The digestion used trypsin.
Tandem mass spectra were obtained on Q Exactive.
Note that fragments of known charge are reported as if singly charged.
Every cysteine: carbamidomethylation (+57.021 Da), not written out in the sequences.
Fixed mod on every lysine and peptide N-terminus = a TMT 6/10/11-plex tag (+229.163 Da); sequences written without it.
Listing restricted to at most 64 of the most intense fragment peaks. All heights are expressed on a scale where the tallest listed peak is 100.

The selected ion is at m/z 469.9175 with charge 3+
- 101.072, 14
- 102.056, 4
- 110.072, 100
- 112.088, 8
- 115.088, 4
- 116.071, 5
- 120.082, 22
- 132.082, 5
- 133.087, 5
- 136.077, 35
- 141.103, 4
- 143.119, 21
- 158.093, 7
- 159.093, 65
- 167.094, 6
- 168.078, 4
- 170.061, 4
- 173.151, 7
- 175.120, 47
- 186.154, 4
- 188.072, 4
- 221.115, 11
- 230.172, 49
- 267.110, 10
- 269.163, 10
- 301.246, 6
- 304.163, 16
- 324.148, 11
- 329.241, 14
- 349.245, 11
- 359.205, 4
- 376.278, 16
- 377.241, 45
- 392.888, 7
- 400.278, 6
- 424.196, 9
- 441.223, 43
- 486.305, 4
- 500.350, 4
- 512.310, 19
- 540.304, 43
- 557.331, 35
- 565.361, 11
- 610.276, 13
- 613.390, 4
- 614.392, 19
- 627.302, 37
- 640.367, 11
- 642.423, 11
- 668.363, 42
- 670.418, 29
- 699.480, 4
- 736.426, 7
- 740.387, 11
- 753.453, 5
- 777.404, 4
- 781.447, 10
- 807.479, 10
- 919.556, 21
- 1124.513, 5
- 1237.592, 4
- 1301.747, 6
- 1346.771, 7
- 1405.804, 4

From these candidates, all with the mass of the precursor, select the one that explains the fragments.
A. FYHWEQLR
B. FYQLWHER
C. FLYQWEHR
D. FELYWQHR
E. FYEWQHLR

It is B, FYQLWHER. Matched b and y ion counts: 3 for A, 10 for B, 6 for C, 2 for D and 3 for E.

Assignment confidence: 0.99
Assigned peaks: 101.07 [imm. Q], 102.06 [imm. E], 110.07 [imm. H], 112.09 [imm. R-NH3], 120.08 [imm. F], 136.08 [imm. Y], 158.09 [y1-NH3], 159.09 [imm. W], 175.12 [y1], 221.12 [y3++], 230.17 [intact tag], 267.11 [internal HE], 304.16 [y2], 324.15 [internal WH], 349.25 [a1], 377.24 [b1], 424.20 [y3-NH3], 441.22 [y3], 512.31 [a2], 540.30 [b2], 610.28 [y4-NH3], 627.30 [y4], 640.37 [a3], 668.36 [b3], 740.39 [y5], 753.45 [a4], 781.45 [b4]